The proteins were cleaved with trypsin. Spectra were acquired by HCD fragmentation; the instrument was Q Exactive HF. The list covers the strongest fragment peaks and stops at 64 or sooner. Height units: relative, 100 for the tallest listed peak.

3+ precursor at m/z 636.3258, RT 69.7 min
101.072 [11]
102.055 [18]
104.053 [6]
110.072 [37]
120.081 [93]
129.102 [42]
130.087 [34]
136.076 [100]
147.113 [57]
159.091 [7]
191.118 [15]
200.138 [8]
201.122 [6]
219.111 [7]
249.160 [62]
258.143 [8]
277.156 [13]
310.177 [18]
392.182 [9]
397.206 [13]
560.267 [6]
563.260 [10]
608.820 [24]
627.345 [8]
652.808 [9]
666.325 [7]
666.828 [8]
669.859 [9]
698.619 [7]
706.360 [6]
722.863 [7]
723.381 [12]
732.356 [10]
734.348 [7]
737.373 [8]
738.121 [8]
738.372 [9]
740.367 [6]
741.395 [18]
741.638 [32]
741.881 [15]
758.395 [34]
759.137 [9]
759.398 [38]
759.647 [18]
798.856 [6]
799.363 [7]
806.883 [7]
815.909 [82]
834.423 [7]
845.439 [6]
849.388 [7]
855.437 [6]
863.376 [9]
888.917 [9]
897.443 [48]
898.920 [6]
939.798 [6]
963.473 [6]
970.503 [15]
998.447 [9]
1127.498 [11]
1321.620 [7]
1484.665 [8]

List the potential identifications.
IYDALDNRTLATYSYK
P(correct): 99%

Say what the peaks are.
129.102 y1-H2O
130.087 y1-NH3
136.076 imm. Y
147.113 y1
249.160 a2
277.156 b2
310.177 y2
392.182 b3
397.206 y3
560.267 y4
608.820 y10^2
666.325 y11^2
666.828 y11^2+i
732.356 y6
758.395 y13^2
815.909 y14^2
845.439 y7
888.917 y15-NH3^2
897.443 y15^2

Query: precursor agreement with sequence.
Error in ppm: +4.4 (calculated m/z 636.3230).